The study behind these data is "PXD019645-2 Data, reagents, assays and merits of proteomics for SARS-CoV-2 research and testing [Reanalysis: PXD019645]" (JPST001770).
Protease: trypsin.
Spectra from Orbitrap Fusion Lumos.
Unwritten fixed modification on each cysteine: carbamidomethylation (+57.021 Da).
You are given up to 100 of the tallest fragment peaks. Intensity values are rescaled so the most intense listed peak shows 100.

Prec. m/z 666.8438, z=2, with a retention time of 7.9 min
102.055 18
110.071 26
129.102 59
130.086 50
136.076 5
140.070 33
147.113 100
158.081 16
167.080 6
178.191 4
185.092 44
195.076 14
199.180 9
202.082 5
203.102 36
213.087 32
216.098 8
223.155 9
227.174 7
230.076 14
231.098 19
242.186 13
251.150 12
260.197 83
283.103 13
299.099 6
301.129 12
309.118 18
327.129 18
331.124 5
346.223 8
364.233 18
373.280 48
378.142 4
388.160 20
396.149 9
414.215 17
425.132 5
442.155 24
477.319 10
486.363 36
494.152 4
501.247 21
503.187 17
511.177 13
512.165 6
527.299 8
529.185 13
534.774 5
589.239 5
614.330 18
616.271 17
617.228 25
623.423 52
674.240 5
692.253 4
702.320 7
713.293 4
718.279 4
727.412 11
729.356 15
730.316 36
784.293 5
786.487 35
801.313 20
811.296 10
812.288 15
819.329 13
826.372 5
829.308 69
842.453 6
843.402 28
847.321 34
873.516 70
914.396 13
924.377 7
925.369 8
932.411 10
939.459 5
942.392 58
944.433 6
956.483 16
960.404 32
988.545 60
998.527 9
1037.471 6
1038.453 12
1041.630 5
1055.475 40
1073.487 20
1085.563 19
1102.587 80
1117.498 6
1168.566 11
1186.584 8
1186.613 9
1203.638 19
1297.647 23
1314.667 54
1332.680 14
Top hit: ETNDSYHIILK [0.99]
Intensity explained: 70% | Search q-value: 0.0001 | Precursor neutral mass: 1331.673 Da | Order taken from the database: none
Annotation: y1 = 147.113 | y2 = 260.197 | y3 = 373.280 | y4 = 486.363 | y5 = 623.423 | y6 = 786.487 | y7 = 873.516 | y8 = 988.545 | y9 = 1102.587 | y10 = 1203.638 | b2 = 231.098 | b7 = 847.321 | b8 = 960.404 | b9 = 1073.487 | y1-H2O = 129.102 | y1-NH3 = 130.086 | y2-H2O = 242.186 | y9-NH3 = 1085.563 | y10-NH3 = 1186.613 | b2-H2O = 213.087 | b3-H2O = 327.129 | b4-H2O = 442.155 | b5-H2O = 529.185 | b6-H2O = 692.253 | b7-H2O = 829.308 | b8-H2O = 942.392 | b9-H2O = 1055.475 | b10-H2O = 1168.566 | a1 = 102.055 | a2 = 203.102 | a7 = 819.329 | a8 = 932.411 | precursor = 1332.680 | internal II-CO = 199.180 | internal ND-CO = 202.082 | internal TN = 216.098 | internal HI-CO = 223.155 | internal II = 227.174 | internal ND = 230.076 | internal HI = 251.150 | internal YH = 301.129 | internal TND = 331.124 | internal HII = 364.233 | internal SYH = 388.160 | internal YHI = 414.215 | internal HIIL = 477.319 | internal SYHI = 501.247 | internal DSYH = 503.187 | internal YHII = 527.299 | Imm-H = 110.071 | Imm-Y = 136.076